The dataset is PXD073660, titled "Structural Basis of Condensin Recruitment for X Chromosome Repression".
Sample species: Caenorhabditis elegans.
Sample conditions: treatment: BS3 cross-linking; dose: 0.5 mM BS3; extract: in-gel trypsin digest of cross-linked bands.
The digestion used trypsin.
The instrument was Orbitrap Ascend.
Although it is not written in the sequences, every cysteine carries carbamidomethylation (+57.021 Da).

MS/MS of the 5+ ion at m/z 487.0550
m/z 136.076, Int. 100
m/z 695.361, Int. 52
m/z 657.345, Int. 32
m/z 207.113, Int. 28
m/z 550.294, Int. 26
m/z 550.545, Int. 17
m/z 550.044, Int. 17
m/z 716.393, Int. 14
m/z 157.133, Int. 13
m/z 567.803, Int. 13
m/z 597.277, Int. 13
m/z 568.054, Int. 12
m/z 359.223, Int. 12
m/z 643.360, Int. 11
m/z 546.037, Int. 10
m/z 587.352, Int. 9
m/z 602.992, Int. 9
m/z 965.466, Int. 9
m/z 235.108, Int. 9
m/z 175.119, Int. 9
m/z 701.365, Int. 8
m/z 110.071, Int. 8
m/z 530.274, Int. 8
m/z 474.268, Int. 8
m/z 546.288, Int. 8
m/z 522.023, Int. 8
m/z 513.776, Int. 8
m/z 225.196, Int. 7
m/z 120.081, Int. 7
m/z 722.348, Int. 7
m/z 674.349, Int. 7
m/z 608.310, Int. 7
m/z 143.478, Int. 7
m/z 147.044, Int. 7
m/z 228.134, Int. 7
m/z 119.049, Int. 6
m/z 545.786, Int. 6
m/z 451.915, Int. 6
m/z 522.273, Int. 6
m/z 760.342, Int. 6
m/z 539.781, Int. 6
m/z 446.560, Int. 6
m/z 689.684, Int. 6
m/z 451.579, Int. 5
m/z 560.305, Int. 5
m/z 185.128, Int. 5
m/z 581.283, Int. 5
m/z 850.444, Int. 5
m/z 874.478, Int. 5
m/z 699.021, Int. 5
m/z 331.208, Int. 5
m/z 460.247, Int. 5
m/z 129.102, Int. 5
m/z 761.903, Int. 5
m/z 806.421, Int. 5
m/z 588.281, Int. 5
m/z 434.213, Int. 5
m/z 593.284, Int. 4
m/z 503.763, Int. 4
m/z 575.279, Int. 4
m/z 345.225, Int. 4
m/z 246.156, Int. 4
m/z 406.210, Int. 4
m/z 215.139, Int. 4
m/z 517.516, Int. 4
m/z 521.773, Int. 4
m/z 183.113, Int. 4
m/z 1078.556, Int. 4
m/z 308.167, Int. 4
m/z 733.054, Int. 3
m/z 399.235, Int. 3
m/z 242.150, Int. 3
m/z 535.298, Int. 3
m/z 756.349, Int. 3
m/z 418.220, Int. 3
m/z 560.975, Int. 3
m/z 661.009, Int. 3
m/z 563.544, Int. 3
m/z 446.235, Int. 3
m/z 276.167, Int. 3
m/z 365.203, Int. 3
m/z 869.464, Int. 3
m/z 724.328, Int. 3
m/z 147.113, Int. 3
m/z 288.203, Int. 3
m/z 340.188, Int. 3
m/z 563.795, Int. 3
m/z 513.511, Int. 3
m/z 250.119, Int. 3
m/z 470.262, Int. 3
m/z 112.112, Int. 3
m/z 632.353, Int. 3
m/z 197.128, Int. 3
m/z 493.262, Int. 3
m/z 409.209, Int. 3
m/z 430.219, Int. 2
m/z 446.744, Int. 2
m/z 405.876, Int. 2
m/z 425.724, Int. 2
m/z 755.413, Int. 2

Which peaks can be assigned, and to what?
175.12 = y1 | 331.21 = y2 | 460.25 = y3 | 575.28 = y4 | 722.35 = y5 | 850.44 = y6 | 425.72 = y6^2+ | 965.47 = y7 | 1078.56 = y8 | 539.78 = y8^2+ | 608.31 = y9^2+ | 405.88 = y9^3+ | 761.90 = y12^2+ | 560.31 = y13^3+ | 602.99 = y14^3+ | 657.35 = y15^3+ | 695.36 = y16^3+ | 733.05 = y17^3+ | 235.11 = b2 | 503.76 = b8^2+ | 207.11 = a2 | 157.13 = internal AL-28 | 185.13 = internal AL | 228.13 = internal LN | 110.07 = immonium H | 120.08 = immonium F | 136.08 = immonium Y

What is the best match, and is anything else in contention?
1. YALNYQRPPLHIDKFDEK[Formyl]R - 90%

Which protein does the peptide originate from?
Mitotic chromosome and X-chromosome-associated protein mix-1 (mix-1, Q09591), residues 507 to 525.

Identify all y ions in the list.
y1, y2, y3, y4, y5, y6, y7, y8, y9, y12, y13, y14, y15, y16 and y17.

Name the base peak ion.
m/z 136.076 is assigned as immonium Y, that is, the immonium ion of tyrosine.